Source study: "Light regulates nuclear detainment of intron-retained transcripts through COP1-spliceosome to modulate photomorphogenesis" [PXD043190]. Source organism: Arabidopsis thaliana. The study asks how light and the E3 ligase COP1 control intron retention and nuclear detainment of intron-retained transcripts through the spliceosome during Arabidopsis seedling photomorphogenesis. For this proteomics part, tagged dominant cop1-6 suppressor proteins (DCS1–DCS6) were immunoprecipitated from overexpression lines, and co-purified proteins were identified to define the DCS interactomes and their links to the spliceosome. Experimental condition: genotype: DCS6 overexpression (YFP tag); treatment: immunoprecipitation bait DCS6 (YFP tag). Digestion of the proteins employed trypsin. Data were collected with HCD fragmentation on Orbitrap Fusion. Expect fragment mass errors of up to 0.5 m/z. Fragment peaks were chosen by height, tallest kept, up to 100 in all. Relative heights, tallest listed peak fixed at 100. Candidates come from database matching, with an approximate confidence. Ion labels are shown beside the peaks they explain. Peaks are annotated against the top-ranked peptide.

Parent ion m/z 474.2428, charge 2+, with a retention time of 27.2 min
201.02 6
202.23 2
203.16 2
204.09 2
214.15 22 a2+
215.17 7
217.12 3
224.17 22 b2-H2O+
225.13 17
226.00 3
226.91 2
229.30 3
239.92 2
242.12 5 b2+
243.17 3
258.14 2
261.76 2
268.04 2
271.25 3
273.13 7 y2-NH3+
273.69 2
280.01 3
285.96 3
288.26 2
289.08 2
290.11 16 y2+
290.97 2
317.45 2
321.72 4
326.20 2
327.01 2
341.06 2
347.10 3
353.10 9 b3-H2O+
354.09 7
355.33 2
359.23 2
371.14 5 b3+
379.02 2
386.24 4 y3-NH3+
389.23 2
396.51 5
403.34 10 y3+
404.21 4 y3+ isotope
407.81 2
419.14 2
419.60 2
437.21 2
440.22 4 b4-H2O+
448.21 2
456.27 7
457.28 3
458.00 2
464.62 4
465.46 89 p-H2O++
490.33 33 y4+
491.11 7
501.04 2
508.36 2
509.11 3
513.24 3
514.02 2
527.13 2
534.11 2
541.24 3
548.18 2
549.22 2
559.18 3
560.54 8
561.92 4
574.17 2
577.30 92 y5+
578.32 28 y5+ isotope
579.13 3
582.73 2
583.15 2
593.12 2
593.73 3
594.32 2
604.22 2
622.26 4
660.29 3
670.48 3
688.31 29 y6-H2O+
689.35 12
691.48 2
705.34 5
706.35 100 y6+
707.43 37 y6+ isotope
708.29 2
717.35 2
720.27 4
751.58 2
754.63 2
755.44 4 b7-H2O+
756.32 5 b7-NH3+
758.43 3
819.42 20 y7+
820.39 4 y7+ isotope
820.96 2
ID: QLESSIDR
Reliability: 0.99
Share of listed intensity explained: 69%; Bonds covered: 6 of 7